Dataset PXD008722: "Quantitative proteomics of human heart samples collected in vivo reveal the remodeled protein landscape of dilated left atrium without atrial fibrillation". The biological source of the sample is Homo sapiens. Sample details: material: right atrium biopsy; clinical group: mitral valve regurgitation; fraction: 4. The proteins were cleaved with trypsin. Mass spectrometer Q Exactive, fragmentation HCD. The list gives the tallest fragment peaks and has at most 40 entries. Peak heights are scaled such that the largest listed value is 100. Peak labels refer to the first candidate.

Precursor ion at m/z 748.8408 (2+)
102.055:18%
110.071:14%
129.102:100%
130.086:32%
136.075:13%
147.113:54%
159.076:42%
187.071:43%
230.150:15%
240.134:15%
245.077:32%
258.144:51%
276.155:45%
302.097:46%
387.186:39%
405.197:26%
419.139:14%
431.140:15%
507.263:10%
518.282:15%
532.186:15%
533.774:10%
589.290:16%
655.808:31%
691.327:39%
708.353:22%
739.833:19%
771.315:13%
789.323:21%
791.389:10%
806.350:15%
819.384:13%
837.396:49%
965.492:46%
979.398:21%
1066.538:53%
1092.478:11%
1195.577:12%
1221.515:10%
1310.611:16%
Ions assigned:
147.113 y1
276.155 y2
405.197 y3
518.282 y4
708.353 y5
837.396 y6
965.492 y7
1066.538 y8
533.774 y8^2
1195.577 y9
1310.611 y10
655.808 y10^2
691.327 y11^2
187.071 b2
302.097 b3
431.140 b4
532.186 b5
789.323 b7
979.398 b8
1092.478 b9
1221.515 b10
129.102 y1-18
130.086 y1-17
258.144 y2-18
387.186 y3-18
819.384 y6-18
589.290 y9-18^2
771.315 b7-18
159.076 a2
739.833 prec-18^2
230.150 internal-TK
245.077 internal-DE
102.055 imm E
Best match: DADETKEW[+3.9949]IEEK
P(correct): 0.90
PTMs: oxidation to kynurenine on W8
Precursor error: -0.5 ppm
Cleavages seen: 11 of 11
Source protein: Spectrin alpha chain, non-erythrocytic 1 (SPTAN1, Q13813)
Measured neutral mass: 1495.667 Da
Order not shown by the fragments: none